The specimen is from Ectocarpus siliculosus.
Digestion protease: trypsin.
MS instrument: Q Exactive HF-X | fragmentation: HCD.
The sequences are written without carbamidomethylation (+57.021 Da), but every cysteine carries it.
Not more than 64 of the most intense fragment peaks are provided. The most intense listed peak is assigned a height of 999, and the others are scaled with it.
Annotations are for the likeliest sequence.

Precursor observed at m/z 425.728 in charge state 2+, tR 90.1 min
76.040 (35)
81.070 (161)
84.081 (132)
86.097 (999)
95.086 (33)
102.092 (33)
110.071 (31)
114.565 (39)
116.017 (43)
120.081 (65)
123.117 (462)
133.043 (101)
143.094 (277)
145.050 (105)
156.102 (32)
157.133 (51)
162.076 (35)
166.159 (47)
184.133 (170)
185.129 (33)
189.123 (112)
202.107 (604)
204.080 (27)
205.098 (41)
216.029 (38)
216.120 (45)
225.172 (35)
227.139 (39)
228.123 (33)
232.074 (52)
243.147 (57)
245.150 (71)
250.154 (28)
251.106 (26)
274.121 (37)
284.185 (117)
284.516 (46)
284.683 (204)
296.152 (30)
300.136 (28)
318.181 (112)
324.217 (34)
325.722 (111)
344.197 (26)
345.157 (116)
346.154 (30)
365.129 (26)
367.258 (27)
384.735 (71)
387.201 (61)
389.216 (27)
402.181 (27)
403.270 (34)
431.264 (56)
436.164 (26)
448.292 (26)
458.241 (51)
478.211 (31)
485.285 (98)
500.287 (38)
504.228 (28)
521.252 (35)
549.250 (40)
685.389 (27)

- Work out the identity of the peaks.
  * 76.040 = y1
* 189.123 = y2
* 205.098 = b2
* 318.181 = b3
* 431.264 = b4
* 402.181 = y4-18
* 403.270 = a4
* 345.157 = int LCA
* 458.241 = int LLCA
* 86.097 = imm. L/I
* 120.081 = imm. F
* 133.043 = imm. C(cam)

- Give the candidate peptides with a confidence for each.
  #1 FGLLCALG (98%)

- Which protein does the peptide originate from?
  Voltage dependent anion channel (VDAC, D8LG27), residues 313 to 320.

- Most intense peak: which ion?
  For m/z 86.097, the assignment is imm. L/I: the immonium ion of leucine or isoleucine.

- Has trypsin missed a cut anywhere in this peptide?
  None were missed.

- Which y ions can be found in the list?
  y1 and y2.